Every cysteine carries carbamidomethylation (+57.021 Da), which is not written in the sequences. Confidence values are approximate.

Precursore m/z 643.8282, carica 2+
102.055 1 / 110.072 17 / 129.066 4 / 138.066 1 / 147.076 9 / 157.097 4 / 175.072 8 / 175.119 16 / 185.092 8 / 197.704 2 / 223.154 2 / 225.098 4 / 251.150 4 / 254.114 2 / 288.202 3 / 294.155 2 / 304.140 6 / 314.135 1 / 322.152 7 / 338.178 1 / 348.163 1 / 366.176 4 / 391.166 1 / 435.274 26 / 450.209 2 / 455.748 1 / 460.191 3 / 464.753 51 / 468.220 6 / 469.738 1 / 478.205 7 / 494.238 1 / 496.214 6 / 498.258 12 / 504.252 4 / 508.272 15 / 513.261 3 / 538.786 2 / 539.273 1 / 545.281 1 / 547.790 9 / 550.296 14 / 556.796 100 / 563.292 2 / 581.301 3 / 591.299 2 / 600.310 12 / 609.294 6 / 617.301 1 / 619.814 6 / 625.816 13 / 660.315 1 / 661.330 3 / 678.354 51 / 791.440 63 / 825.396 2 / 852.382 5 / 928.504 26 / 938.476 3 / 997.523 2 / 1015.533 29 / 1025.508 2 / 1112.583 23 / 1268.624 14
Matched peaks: 556.796 y9++, 791.440 y6, 464.753 y7++, 678.354 y5, 1015.533 y8, 928.504 y7, 435.274 y3, 1112.583 y9, 110.072 imm H, 175.119 y1, 508.272 y8++, 550.296 y4, 600.310 y10++, 147.076 a2, 547.790 y9-H2O++, 185.092 internal SP, 175.072 b2, 478.205 b5-H2O, 322.152 internal PSH, 496.214 b5, 609.294 b6, 468.220 a5, 304.140 internal PSH-H2O, 852.382 b8, 157.097 internal SP-CO, 225.098 internal SH, 251.150 internal HL, 288.202 y2, 581.301 a6, 661.330 y5-NH3, 591.299 b6-H2O, 254.114 b3-H2O, 563.292 internal PSHLQ, 997.523 y8-H2O, 223.154 internal HL-CO, 494.238 internal HLQD, 455.748 y7-H2O++
Candidate: SSPSHLQDFIR, high, 99%
Chemical formula: C56H87N17O18 | Monoisotopic mass: 1285.6415 Da | Precursor error: +0.3 ppm | Explained intensity: 86% | Cleavages seen: 10 of 10 | Source protein: Glutamine synthetase (SMACR_07837, A0A8S8ZSJ5) | Protein positions: 285-295 | Stretches of unproven order: none

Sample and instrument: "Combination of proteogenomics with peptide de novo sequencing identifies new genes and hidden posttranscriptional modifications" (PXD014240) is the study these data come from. Species sampled: Sordaria macrospora. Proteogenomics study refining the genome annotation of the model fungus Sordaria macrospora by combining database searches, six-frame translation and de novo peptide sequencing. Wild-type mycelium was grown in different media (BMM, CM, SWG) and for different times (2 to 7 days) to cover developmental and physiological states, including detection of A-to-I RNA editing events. The sample: strain: R19027 (wild type); genotype: wild type; genome: PRJNA391581; material: mycelium; time: 7 days; medium: BMM liquid medium; method: trypsin digestion, pH 8. Digestion enzyme: trypsin.